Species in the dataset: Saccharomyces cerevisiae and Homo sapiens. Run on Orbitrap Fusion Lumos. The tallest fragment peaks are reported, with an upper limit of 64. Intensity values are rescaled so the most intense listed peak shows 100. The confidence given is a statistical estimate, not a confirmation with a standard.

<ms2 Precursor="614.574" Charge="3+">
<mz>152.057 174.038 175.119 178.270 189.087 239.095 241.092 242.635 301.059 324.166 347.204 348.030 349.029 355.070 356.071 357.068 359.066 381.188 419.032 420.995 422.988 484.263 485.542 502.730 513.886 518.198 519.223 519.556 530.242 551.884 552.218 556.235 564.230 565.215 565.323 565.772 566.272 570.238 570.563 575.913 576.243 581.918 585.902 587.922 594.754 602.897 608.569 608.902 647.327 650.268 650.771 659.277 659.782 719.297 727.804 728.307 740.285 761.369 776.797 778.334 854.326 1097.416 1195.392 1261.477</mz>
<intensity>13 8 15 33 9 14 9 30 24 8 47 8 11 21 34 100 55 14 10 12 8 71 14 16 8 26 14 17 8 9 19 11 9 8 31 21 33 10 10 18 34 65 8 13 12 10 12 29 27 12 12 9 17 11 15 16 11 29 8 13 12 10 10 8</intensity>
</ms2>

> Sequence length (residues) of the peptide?
The peptide is 15 residues long.

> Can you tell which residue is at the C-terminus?
Residue: arginine (R).

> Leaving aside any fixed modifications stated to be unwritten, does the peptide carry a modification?
Yes, this peptide carries phosphorylation on S6.

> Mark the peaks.
y1 +R at 175.119, y3 +TA at 347.204, y4 +H at 484.263, y4++ at 242.635, y5 +Y at 647.327, y5++ at 324.166, y6 +N at 761.369, y6++ at 381.188, y8++ +NE at 502.730, y12++ at 776.797, y12+++ at 518.198, y13+++ +T at 551.884, b2 +ST at 189.087, b5 +THE at 556.235, b10 at 1195.392, y10-H3PO4++ at 594.754, y11-H3PO4++ at 659.277, y12-H3PO4++ at 727.804, y13-H3PO4++ at 778.334, b7-H3PO4 at 740.285, b8-H3PO4 at 854.326, b10-H3PO4 at 1097.416, precursor-H3PO4+++ at 581.918, precursor-H2O+++ at 608.569, precursor-NH3+++ at 608.902, y13+++ iso1 at 552.218, y12-H3PO4++ iso1 at 728.307

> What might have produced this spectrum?
STTHES[Phospho]DNENYHTAR
Confidence: very strong